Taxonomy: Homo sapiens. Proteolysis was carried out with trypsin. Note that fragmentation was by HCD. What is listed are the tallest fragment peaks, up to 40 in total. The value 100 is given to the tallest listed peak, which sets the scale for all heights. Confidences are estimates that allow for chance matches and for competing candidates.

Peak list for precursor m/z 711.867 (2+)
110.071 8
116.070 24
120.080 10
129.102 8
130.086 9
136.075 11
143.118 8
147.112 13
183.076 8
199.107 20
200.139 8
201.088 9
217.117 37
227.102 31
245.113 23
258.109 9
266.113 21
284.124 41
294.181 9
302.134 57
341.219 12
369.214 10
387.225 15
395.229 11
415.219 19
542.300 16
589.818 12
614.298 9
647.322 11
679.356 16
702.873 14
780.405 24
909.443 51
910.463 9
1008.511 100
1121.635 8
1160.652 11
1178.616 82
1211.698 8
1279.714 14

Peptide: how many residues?
It has 12 residues.

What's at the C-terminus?
It is lysine (K).

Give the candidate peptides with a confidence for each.
(ac)-TTGIVETHFTFK
Confidence: 0.99

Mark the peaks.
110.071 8 imm. H
116.070 24 a1
120.080 10 imm. F
129.102 8 y1-H2O
130.086 9 y1-NH3
136.075 11 unassigned
143.118 8 unassigned
147.112 13 y1
183.076 8 unassigned
199.107 20 unassigned
200.139 8 unassigned
201.088 9 unassigned
217.117 37 a2
227.102 31 b2-H2O
245.113 23 b2
258.109 9 unassigned
266.113 21 unassigned
284.124 41 b3-H2O
294.181 9 y2
302.134 57 b3
341.219 12 unassigned
369.214 10 unassigned
387.225 15 a4
395.229 11 y3
415.219 19 b4
542.300 16 y4
589.818 12 y10 2+
614.298 9 unassigned
647.322 11 unassigned
679.356 16 y5
702.873 14 unassigned
780.405 24 y6
909.443 51 y7
910.463 9 unassigned
1008.511 100 y8
1121.635 8 unassigned
1160.652 11 unassigned
1178.616 82 y10
1211.698 8 unassigned
1279.714 14 unassigned

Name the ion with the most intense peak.
The ion y8 accounts for m/z 1008.511: the last 8 residues (VETHFTFK), charge 1+.

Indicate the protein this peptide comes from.
Guanine nucleotide-binding protein G(i) subunit alpha-3 (GNAI3, P08754), residues 181 to 192 (not unique: other genes encoding it, 3).

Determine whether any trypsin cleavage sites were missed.
None were missed.

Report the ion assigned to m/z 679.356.
m/z 679.356 is labelled y5, which refers to the last 5 residues (HFTFK), charge 1+.